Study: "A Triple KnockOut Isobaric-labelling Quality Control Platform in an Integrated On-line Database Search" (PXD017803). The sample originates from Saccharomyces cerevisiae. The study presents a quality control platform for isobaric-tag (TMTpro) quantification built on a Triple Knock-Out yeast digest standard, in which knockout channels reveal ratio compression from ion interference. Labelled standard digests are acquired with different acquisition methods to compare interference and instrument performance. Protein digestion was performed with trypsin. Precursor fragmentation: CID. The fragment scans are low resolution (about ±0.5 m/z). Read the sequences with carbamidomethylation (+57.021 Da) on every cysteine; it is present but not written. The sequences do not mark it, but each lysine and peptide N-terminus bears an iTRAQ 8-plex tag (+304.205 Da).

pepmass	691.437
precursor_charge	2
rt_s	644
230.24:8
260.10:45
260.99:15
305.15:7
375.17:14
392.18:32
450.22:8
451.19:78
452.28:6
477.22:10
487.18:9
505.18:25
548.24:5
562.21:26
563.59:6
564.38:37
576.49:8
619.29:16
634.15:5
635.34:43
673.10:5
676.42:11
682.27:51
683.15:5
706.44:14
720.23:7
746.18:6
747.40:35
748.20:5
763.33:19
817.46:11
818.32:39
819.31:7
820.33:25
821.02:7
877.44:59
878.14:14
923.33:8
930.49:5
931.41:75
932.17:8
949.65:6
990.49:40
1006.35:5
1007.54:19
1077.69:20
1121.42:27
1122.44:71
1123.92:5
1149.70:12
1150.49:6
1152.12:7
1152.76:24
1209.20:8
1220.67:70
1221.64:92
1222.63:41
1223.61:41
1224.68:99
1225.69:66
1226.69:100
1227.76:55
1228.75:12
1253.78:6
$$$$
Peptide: SLGGGAALK
Confidence in the match: 0.99
Modified residues: only the fixed ones
Monoisotopic mass: 1380.8550 Da
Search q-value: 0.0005
Protein: Fatty acid synthase subunit alpha (FAS2, P19097)
Position in protein: 1827-1835
Neutral mass: 1380.859 Da
Order not fixed by the main ion series: none
Fragment ions:
* 392.18 = b1
* 451.19 = y1
* 452.28 = y1 iso1
* 477.22 = a2
* 487.18 = b2-H2O
* 505.18 = b2
* 562.21 = b3
* 564.38 = y2
* 619.29 = b4
* 635.34 = y3
* 676.42 = b5
* 682.27 = p-H2O++
* 706.44 = y4
* 747.40 = b6
* 763.33 = y5
* 818.32 = b7
* 819.31 = b7 iso1
* 820.33 = y6
* 877.44 = y7
* 931.41 = b8
* 990.49 = y8